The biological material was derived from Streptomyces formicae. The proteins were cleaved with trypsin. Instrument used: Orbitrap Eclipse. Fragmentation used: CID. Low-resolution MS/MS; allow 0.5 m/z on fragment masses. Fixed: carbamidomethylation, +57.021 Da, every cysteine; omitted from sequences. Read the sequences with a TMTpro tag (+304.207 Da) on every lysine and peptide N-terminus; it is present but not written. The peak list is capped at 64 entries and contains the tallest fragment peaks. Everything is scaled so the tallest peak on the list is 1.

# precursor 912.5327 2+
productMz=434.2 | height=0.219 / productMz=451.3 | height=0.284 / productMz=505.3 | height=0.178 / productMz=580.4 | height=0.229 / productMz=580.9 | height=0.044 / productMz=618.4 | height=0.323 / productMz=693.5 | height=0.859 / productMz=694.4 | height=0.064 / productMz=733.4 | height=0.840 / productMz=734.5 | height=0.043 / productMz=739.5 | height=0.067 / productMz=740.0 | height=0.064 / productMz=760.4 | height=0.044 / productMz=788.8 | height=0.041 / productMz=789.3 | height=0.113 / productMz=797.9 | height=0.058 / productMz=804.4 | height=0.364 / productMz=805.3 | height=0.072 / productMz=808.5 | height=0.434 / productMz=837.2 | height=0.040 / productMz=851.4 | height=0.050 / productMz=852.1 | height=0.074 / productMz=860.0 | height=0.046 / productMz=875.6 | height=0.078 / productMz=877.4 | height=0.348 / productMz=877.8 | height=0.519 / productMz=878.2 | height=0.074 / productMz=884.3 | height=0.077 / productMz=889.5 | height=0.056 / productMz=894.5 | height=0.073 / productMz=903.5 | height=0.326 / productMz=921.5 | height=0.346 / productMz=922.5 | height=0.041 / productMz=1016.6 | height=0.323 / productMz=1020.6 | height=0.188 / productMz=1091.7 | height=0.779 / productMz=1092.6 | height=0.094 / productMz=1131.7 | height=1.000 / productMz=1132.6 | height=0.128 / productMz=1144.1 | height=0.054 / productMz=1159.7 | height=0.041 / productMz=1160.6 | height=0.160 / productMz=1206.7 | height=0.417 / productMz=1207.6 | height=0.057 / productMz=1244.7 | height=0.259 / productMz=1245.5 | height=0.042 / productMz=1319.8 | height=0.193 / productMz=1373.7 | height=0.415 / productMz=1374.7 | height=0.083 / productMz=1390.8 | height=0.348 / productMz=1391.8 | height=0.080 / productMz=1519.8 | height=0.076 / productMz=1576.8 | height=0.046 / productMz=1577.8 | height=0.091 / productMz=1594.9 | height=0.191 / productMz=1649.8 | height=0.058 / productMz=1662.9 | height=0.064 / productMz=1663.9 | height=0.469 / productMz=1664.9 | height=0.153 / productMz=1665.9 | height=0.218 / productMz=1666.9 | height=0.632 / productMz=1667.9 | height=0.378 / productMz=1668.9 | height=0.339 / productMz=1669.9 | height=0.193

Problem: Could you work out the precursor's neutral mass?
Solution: The m/z less the proton mass (1.00728), all multiplied by 2, is 1823.051 Da.

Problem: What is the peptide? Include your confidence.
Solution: EAIDAVLDLEK
Certainty: high, 99%
Alternatives: n/a

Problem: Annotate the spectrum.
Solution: 451.3 = y1+, 580.4 = y2+, 693.5 = y3+, 808.5 = y4+, 921.5 = y5+, 1020.6 = y6+, 1091.7 = y7+, 1206.7 = y8+, 1319.8 = y9+, 1390.8 = y10+, 434.2 = b1+, 505.3 = b2+, 618.4 = b3+, 733.4 = b4+, 804.4 = b5+, 1016.6 = b7+, 1131.7 = b8+, 1244.7 = b9+, 1373.7 = b10+, 875.6 = a6+, 694.4 = y3+ isotope, 734.5 = b4+ isotope, 805.3 = b5+ isotope, 922.5 = y5+ isotope, 1092.6 = y7+ isotope, 1132.6 = b8+ isotope, 1207.6 = y8+ isotope, 1245.5 = b9+ isotope, 1374.7 = b10+ isotope, 1391.8 = y10+ isotope

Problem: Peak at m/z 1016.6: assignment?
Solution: m/z 1016.6 is labelled b7+, which refers to the first 7 residues (EAIDAVL), charge 1+.

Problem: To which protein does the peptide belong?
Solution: Succinate dehydrogenase flavoprotein subunit (J4032_04535, A0ABY3WM14), residues 88 to 98; it is shared, with other genes numbering 1.